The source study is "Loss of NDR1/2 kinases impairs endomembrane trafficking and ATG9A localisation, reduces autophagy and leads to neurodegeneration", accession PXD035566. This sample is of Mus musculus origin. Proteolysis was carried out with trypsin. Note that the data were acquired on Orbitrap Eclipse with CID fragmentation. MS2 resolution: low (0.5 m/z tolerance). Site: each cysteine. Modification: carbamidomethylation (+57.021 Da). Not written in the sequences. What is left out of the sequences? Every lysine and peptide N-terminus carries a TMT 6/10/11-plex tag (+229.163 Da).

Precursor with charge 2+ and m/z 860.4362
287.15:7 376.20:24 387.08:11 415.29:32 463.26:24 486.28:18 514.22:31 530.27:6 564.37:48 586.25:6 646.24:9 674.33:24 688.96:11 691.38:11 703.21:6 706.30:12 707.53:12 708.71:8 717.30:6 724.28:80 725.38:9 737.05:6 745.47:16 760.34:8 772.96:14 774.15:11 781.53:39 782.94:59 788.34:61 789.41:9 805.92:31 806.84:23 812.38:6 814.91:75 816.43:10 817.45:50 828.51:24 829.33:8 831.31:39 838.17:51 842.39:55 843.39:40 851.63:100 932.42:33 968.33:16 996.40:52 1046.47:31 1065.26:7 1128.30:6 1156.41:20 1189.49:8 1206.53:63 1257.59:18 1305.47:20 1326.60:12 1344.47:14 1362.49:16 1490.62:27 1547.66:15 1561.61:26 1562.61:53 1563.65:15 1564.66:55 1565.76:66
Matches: {"GQVCNAHCTSK": "99%"}
Elemental formula: C64[13C]8H120N20[15N]2O22S2 | Precursor mass error: -1.1 ppm | Share of listed intensity explained: 49% | Cleavages seen: 9 of 10 | Protein: Optic atrophy 3 protein homolog (Opa3, Q505D7) | Species: Mus musculus | Measured neutral mass: 1718.858 Da | Stretches of unproven order: A6-H7
Identified fragments: 287.15 is b1, 376.20 is y1, 387.08 is a2, 415.29 is b2, 463.26 is y2, 486.28 is a3, 514.22 is b3, 564.37 is y3, 646.24 is a4, 674.33 is b4, 706.30 is y4-H2O, 717.30 is y10++, 724.28 is y4, 725.38 is y4 iso1, 760.34 is a5, 788.34 is b5, 789.41 is b5 iso1, 842.39 is b6-NH3, 851.63 is precursor-H2O++, 932.42 is y6, 996.40 is b7, 1046.47 is y7, 1156.41 is b8, 1189.49 is y8-NH3, 1206.53 is y8, 1257.59 is b9, 1305.47 is y9, 1326.60 is b10-H2O, 1344.47 is b10